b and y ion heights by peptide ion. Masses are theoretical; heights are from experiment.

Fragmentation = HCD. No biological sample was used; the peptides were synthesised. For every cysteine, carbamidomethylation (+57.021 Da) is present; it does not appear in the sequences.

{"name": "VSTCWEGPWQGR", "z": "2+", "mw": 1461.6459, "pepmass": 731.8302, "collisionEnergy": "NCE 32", "peaks": [[175.119, 9, "y1"], [187.108, 8, "b2"], [232.140, 21, "y2"], [360.199, 11, "y3"], [546.278, 3, "y4"], [588.256, 5, "y9^2"], [638.780, 1, "y10^2"], [643.331, 25, "y5"], [700.353, 100, "y6"], [829.395, 64, "y7"], [1015.474, 60, "y8"], [1175.505, 19, "y9"], [1276.553, 11, "y10"], [1363.585, 6, "y11"]]}

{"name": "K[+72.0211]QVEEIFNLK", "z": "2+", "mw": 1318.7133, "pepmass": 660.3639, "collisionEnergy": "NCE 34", "peaks": [[147.113, 20, "y1"], [260.197, 18, "y2"], [329.182, 99, "b2"], [374.240, 35, "y3"], [428.250, 37, "b3"], [521.308, 46, "y4"], [557.293, 6, "b4"], [634.392, 23, "y5"], [686.336, 7, "b5"], [763.435, 23, "y6"], [799.420, 8, "b6"], [892.477, 48, "y7"], [946.488, 3, "b7"], [991.546, 100, "y8"], [1119.604, 17, "y9"]]}

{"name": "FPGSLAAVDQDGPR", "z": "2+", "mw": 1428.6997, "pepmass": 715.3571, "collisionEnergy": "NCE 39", "peaks": [[175.119, 14, "y1"], [245.128, 7, "b2"], [272.172, 4, "y2"], [302.150, 5, "b3"], [329.193, 100, "y3"], [389.182, 4, "b4"], [444.220, 4, "y4"], [572.279, 32, "y5"], [687.306, 13, "y6"], [786.374, 15, "y7"], [857.411, 31, "y8"], [928.448, 42, "y9"], [1041.532, 10, "y10"], [1128.564, 8, "y11"], [1185.586, 24, "y12"], [1282.639, 3, "y13"]]}

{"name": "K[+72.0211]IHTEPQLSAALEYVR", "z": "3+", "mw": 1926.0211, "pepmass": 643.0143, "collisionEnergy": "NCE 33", "peaks": [[175.119, 27, "y1"], [274.187, 7, "y2"], [314.207, 3, "b2"], [340.192, 3, "y5^2"], [341.182, 6, "b5^2"], [389.708, 19, "b6^2"], [437.251, 32, "y3"], [451.266, 14, "b3"], [453.738, 31, "b7^2"], [454.745, 4, "y8^2"], [510.280, 13, "b8^2"], [511.287, 2, "y9^2"], [552.314, 11, "b4"], [553.796, 7, "b9^2"], [566.293, 56, "y4"], [589.314, 3, "b10^2"], [624.833, 2, "b11^2"], [679.377, 63, "y5"], [681.357, 82, "b5"], [750.414, 77, "y6"], [778.409, 14, "b6"], [821.452, 67, "y7"], [906.468, 77, "b7"], [908.484, 100, "y8"], [1019.552, 7, "b8"], [1021.568, 33, "y9"], [1106.584, 2, "b9"], [1149.626, 2, "y10"], [1177.621, 2, "b10"], [1248.658, 4, "b11"]]}

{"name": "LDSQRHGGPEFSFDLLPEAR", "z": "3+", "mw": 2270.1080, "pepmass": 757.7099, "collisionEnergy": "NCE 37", "peaks": [[175.119, 39, "y1"], [229.118, 16, "b2"], [236.629, 6, "y4^2"], [246.156, 69, "y2"], [316.150, 3, "b3"], [369.188, 3, "b6^2"], [375.199, 6, "y3"], [397.699, 5, "b7^2"], [426.210, 35, "b8^2"], [472.251, 100, "y4"], [474.736, 8, "b9^2"], [539.257, 58, "b10^2"], [585.336, 47, "y5"], [600.310, 24, "b5"], [612.791, 15, "b11^2"], [656.307, 14, "b12^2"], [698.420, 85, "y6"], [737.369, 13, "b6"], [787.355, 26, "b14^2"], [794.390, 14, "b7"], [813.446, 57, "y7"], [851.412, 35, "b8"], [914.460, 5, "y16^2"], [960.515, 36, "y8"], [978.490, 4, "y17^2"], [1022.006, 7, "y18^2"], [1047.547, 43, "y9"], [1077.507, 15, "b10"], [1079.519, 8, "y19^2"], [1194.615, 23, "y10"], [1323.658, 7, "y11"], [1420.711, 3, "y12"], [1573.703, 4, "b14"], [1671.812, 3, "y15"]]}